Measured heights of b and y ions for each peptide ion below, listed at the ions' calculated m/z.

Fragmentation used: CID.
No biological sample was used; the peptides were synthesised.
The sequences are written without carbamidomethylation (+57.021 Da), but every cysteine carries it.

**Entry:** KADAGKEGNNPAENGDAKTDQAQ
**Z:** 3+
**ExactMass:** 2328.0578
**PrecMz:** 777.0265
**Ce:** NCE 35
m/z  I  Ion
218.11  1  y_2
315.17  28  b_3
346.17  6  y_3
379.20  1  b_8^2
386.20  7  b_4
436.22  3  b_9^2
443.22  7  b_5
461.20  3  y_4
467.22  1  y_9^2
493.24  7  b_10^2
524.24  2  y_10^2
541.76  3  b_11^2
562.25  6  y_5
571.32  16  b_6
577.28  36  b_12^2
624.28  12  y_12^2
641.80  63  b_13^2
672.80  7  y_13^2
690.34  33  y_6
698.83  5  b_14^2
700.36  10  b_7
757.38  5  b_8
761.38  53  y_7
784.85  16  b_16^2
871.43  9  b_9
876.41  16  y_8
933.43  100  y_9
985.47  47  b_10
1082.52  2  b_11
1100.99  4  y_22^2
1153.56  5  b_12
1176.51  2  y_11
1247.55  1  y_12
1282.60  5  b_13
1344.60  1  y_13
1453.67  1  b_15
1458.65  1  y_14

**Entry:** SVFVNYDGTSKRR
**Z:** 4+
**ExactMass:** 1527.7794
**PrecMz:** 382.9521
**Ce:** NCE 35
m/z  I  Ion
166.11  1  y_2^2
175.12  1  y_1
187.11  6  b_2
216.47  1  y_5^3
230.16  1  y_3^2
235.48  1  y_6^3
273.82  2  y_7^3
324.20  1  y_5^2
328.17  3  y_8^3
334.18  1  b_3
352.71  9  y_6^2
366.19  1  y_9^3
399.21  3  y_10^3
410.23  10  y_7^2
433.24  2  b_4
448.23  100  y_11^3
452.23  1  b_12^3
459.32  1  y_3
481.26  1  y_12^3
491.76  4  y_8^2
546.35  6  y_4
547.29  3  b_5
548.78  9  y_9^2
598.31  1  y_10^2
647.39  1  y_5
671.85  1  y_11^2
710.35  1  b_6
825.38  1  b_7
982.51  1  y_8

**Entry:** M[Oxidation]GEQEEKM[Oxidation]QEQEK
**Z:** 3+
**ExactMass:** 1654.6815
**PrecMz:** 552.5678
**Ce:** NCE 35
m/z  I  Ion
205.06  9  b_2
267.13  1  y_4^2
276.16  4  y_2
331.16  1  y_5^2
334.11  17  b_3
404.21  19  y_3
404.68  19  y_6^2
462.17  4  b_4
468.73  36  y_7^2
498.19  11  b_8^2
533.25  84  y_8^2
533.26  84  y_4
562.22  2  b_9^2
591.21  12  b_5
597.77  33  y_9^2
626.74  6  b_10^2
661.32  61  y_5
661.80  61  y_10^2
690.77  4  b_11^2
720.25  9  b_6
726.32  48  y_11^2
754.83  100  y_12^2
808.35  11  y_6
848.35  8  b_7
936.45  1  y_7
995.38  1  b_8
1065.49  1  y_8
1123.44  1  b_9
1252.48  1  b_10

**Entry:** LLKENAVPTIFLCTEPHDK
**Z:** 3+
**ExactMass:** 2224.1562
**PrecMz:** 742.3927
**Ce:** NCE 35
m/z  I  Ion
227.18  2  b_2
262.14  6  y_2
299.68  3  b_5^2
313.15  3  y_5^2
335.20  1  b_6^2
355.27  11  b_3
363.67  4  y_6^2
384.73  3  b_7^2
399.20  12  y_3
433.26  3  b_8^2
443.69  17  y_7^2
483.78  15  b_9^2
484.31  33  b_4
496.25  85  y_4
500.23  27  y_8^2
540.33  14  b_10^2
573.77  22  y_9^2
598.36  12  b_5
613.86  13  b_11^2
625.29  25  y_5
630.31  36  y_10^2
669.39  23  b_6
670.40  16  b_12^2
726.34  62  y_6
729.36  100  y_12^2
750.42  8  b_13^2
768.46  84  b_7
778.89  21  y_13^2
814.41  10  y_14^2
865.46  44  b_15^2
865.51  44  b_8
871.43  17  y_15^2
886.37  77  y_7
913.99  5  b_16^2
935.95  47  y_16^2
966.56  19  b_9
999.46  60  y_8
1000.00  60  y_17^2
1040.03  13  b_18^2
1056.54  4  y_18^2
1079.65  20  b_10
1146.52  38  y_9
1226.71  13  b_11
1259.61  6  y_10
1339.80  9  b_12
1360.66  4  y_11
1457.71  19  y_12
1499.83  1  b_13
1556.78  1  y_13
1729.92  1  b_15

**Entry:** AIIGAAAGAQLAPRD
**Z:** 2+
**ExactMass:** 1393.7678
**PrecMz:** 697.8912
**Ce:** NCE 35
m/z  I  Ion
290.15  1  y_2
298.21  1  b_3
355.23  1  b_4
387.20  90  y_3
414.22  1  y_8^2
426.27  1  b_5
458.24  33  y_4
485.26  1  y_10^2
497.31  4  b_6
549.29  1  y_12^2
568.35  7  b_7
571.32  7  y_5
605.83  6  y_13^2
625.37  4  b_8
662.37  3  y_14^2
770.42  3  y_7
824.46  7  b_10
827.44  14  y_8
898.47  7  y_9
937.55  30  b_11
969.51  3  y_10
1008.58  100  b_12
1040.55  1  y_11
1097.57  2  y_12
1105.64  1  b_13
1210.65  1  y_13
1323.74  1  y_14

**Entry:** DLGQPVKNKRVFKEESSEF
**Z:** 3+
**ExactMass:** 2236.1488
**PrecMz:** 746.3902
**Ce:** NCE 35
m/z  I  Ion
229.12  3  b_2
286.14  2  b_3
295.13  1  y_2
382.16  1  y_3
414.20  2  b_4
428.19  1  y_7^2
469.19  1  y_4
511.25  1  b_5
551.26  1  y_9^2
568.83  1  b_10^2
598.24  1  y_5
610.32  1  b_6
618.36  1  b_11^2
629.31  2  y_10^2
691.90  44  b_12^2
693.36  6  y_11^2
727.28  1  y_6
750.38  1  y_12^2
755.95  4  b_13^2
814.43  5  y_13^2
820.47  8  b_14^2
852.46  1  b_8
855.37  2  y_7
863.96  3  y_14^2
884.99  12  b_15^2
912.49  100  y_15^2
928.50  6  b_16^2
972.02  9  b_17^2
976.52  1  y_16^2
980.55  1  b_9
1002.44  1  y_8
1005.03  21  y_17^2
1036.54  11  b_18^2
1061.57  1  y_18^2
1101.51  1  y_9
1136.65  1  b_10
1235.72  1  b_11
1257.61  1  y_10
1382.79  1  b_12
1385.71  1  y_11
1499.75  1  y_12
1627.84  1  y_13
1726.91  1  y_14
1823.96  1  y_15

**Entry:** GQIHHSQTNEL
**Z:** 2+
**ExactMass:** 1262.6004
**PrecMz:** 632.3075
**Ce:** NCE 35
m/z  I  Ion
186.09  1  b_2
261.14  1  y_2
299.17  1  b_3
375.19  2  y_3
394.69  1  b_7^2
414.70  1  y_7^2
436.23  3  b_4
445.22  1  b_8^2
476.24  3  y_4
483.23  1  y_8^2
502.24  11  b_9^2
539.77  3  y_9^2
566.76  100  b_10^2
573.29  5  b_5
603.80  1  y_10^2
604.29  1  y_5
660.32  3  b_6
691.33  2  y_6
788.38  11  b_7
828.38  4  y_7
889.43  6  b_8
965.44  4  y_8
1003.47  5  b_9
1078.53  2  y_9
1132.51  1  b_10
1206.59  1  y_10

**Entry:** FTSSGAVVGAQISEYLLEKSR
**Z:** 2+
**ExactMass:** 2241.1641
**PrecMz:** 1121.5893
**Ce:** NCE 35
m/z  I  Ion
336.16  1  b_3
390.25  9  y_3
423.19  1  b_4
480.21  1  b_5
519.29  10  y_4
551.25  2  b_6
619.34  1  y_10^2
632.37  21  y_5
650.31  8  b_7
683.37  2  y_11^2
718.89  1  y_12^2
745.46  11  y_6
747.40  3  y_13^2
749.38  5  b_8
796.94  6  y_14^2
806.40  3  b_9
877.44  3  b_10
881.99  5  y_16^2
908.52  23  y_7
910.50  11  y_17^2
954.02  6  y_18^2
1005.50  3  b_11
1034.53  1  b_20^2
1037.56  10  y_8
1048.06  3  y_20^2
1124.59  3  y_9
1205.62  1  b_13
1237.68  26  y_10
1334.66  3  b_14
1365.74  26  y_11
1436.77  20  y_12
1493.80  100  y_13
1497.72  2  b_15
1592.86  56  y_14
1610.81  1  b_16
1691.93  10  y_15
1723.89  1  b_17
1762.97  1  y_16
1819.99  1  y_17
1852.93  2  b_18
1907.02  1  y_18
1981.03  1  b_19

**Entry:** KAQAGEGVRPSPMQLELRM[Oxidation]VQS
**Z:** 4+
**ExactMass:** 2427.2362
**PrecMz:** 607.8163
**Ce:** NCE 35
m/z  I  Ion
200.12  1  b_4^2
200.14  1  b_2
234.11  4  y_2
293.15  1  b_6^2
299.83  1  b_9^3
328.20  1  b_3
332.19  1  b_10^3
333.18  1  y_3
361.20  1  b_11^3
371.20  2  b_8^2
375.20  3  y_6^2
393.55  2  b_12^3
399.24  1  b_4
437.23  3  b_13^3
449.25  3  b_9^2
456.26  2  b_5
479.91  16  b_14^3
480.21  16  y_4
496.27  3  y_8^2
497.78  3  b_10^2
517.61  23  b_15^3
541.29  10  b_11^2
560.62  22  b_16^3
596.31  21  y_15^3
598.32  20  b_17^3
615.32  1  y_16^3
636.31  5  y_5
642.32  2  b_7
650.35  9  b_18^3
655.34  15  b_13^2
674.34  1  y_11^2
677.34  1  y_18^3
701.02  3  y_19^3
719.37  30  b_14^2
741.39  5  b_8
743.71  4  y_20^3
749.40  6  y_6
775.07  100  b_21^3
775.91  43  b_15^2
840.43  13  b_16^2
844.43  4  y_14^2
878.44  2  y_7
897.49  1  b_9
922.48  1  y_16^2
991.52  2  y_8
994.54  1  b_10
1015.51  1  y_18^2
1048.54  1  b_19^2
1051.03  1  y_19^2
1081.57  1  b_11
1150.58  1  y_21^2
1178.63  1  b_12
1347.68  1  y_11
1437.73  1  b_14

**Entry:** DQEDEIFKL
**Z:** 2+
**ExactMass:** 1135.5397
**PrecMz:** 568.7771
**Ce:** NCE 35
m/z  I  Ion
244.09  24  b_2
260.20  41  y_2
325.20  1  y_5^2
373.14  10  b_3
407.27  34  y_3
447.23  1  y_7^2
488.16  6  b_4
503.23  38  b_8^2
511.26  3  y_8^2
520.35  12  y_4
617.20  16  b_5
649.39  7  y_5
730.29  38  b_6
764.42  29  y_6
877.36  100  b_7
893.46  75  y_7
1005.45  29  b_8

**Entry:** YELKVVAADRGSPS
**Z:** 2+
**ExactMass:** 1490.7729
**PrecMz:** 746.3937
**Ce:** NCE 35
m/z  I  Ion
290.13  1  y_3
293.11  17  b_2
345.16  1  y_7^2
347.16  1  y_4
380.68  1  y_8^2
402.24  1  b_7^2
406.20  9  b_3
430.22  1  y_9^2
495.27  1  b_9^2
503.26  14  y_5
534.29  10  b_4
543.80  11  y_11^2
573.32  3  b_10^2
600.34  44  y_12^2
601.83  3  b_11^2
618.28  13  y_6
633.36  32  b_5
645.35  25  b_12^2
664.86  2  y_13^2
689.32  28  y_7
693.87  7  b_13^2
732.43  14  b_6
760.36  51  y_8
803.47  11  b_7
859.43  100  y_9
874.50  5  b_8
958.50  77  y_10
989.53  8  b_9
1086.59  12  y_11
1145.63  2  b_10
1199.67  4  y_12
1202.65  1  b_11
1289.68  19  b_12
1328.72  1  y_13